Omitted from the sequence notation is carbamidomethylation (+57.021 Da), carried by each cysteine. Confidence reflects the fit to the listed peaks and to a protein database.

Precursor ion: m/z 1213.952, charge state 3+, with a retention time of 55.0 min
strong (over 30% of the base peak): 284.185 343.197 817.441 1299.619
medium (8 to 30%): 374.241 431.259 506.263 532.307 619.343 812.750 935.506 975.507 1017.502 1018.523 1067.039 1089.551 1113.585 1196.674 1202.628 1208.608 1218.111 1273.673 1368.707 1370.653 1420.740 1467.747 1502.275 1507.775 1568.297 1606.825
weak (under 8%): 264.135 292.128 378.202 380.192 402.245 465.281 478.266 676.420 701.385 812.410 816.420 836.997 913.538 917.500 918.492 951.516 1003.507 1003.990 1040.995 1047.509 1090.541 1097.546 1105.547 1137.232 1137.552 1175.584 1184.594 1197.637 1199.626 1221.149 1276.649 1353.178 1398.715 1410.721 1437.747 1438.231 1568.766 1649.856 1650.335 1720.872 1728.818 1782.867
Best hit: TIQYMGKLTYLINQDHNVSFALNGTPTSTGGLGK (0.99)
Modified residues: none; Monoisotopic mass: 3638.8403 Da; Intensity explained: 49%; Cleavages seen: 19 of 33; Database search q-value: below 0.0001; Order taken from the database: T1-Q3, G6-L8, T9-Y10, L11-H16, P26-T27, G31-K34
Fragment ions: 817.44 -> y9, 343.20 -> b3, 1507.78 -> y16, 506.26 -> b4, 1089.55 -> y12, 975.51 -> y11, 1202.63 -> y13, 1273.67 -> y14, 431.26 -> y5, 1017.50 -> b17^2+, 619.34 -> y7, 532.31 -> y6, 1606.83 -> y17, 1067.04 -> b18^2+, 374.24 -> y4, 1502.28 -> y29^2+, 935.51 -> b8, 1420.74 -> y15, 1018.52 -> b9-H2O, 1353.18 -> y26^2+, 1720.87 -> y18, 918.49 -> y10, 1199.63 -> b10, 292.13 -> internal-QY, 1175.58 -> b20-NH3^2+, 1649.86 -> b14-H2O, 478.27 -> a4, 917.50 -> b8-H2O, 264.14 -> internal-QY-CO, 378.20 -> internal-LTY

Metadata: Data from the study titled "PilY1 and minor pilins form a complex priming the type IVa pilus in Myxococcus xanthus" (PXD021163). The sample was sourced from Myxococcus xanthus DK 1622. Sample conditions: strain: DK1622 derivative. The digestion used trypsin. For these measurements the instrument was Q Exactive.